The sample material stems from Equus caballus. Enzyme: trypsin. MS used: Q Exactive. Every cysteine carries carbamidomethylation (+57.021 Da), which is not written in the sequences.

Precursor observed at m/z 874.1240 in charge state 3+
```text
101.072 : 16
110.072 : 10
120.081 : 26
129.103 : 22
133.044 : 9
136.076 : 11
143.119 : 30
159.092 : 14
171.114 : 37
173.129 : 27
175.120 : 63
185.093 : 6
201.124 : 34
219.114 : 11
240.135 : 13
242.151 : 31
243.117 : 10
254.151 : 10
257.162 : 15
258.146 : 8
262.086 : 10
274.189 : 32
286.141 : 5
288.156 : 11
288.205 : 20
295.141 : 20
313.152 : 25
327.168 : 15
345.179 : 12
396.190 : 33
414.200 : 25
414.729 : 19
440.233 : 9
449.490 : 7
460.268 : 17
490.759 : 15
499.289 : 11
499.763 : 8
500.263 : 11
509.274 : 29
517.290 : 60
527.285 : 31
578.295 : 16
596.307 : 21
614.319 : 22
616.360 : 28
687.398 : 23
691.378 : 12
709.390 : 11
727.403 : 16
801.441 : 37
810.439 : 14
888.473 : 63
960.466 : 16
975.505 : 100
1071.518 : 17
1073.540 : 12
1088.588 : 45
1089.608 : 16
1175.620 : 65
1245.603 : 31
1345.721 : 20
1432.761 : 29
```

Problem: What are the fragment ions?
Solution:
y1 +R 175.12
y2 +V 274.19
y3 +W 460.27
y4 +G 517.29
y5 +V 616.36
y6 +A 687.40
y7 +N 801.44
y8 +S 888.47
y9 +S 975.51
y10 +L 1088.59
y11 +S 1175.62
y13 +GL 1345.72
y14 +S 1432.76
b2 +PS 185.09
b3 +Q 313.15
b4 +T 414.20
b5 +L 527.29
b6 +S 614.32
b7 +L 727.40
y2-NH3 257.16
y4-NH3 500.26
b3-H2O 295.14
b4-H2O 396.19
b5-H2O 509.27
b6-H2O 596.31
b7-H2O 709.39
b8-H2O 810.44
b10-H2O 1071.52
a5 499.29
internal GL-CO 143.12
internal GL 171.11
internal LS-CO 173.13
internal LS 201.12
internal SGL-H2O 240.14
internal SGL 258.15
internal TC 262.09
internal TVS 288.16
internal TVSG 345.18
immonium Q 101.07
immonium C(cam) 133.04
immonium W 159.09

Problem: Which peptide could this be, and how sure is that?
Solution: PSQTLSLTCTVSGLSLSSNAVGWVR
Est. probability: 0.99

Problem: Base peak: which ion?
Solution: The signal at m/z 975.505 corresponds to y9, namely the last 9 residues (SSNAVGWVR), charge 1+.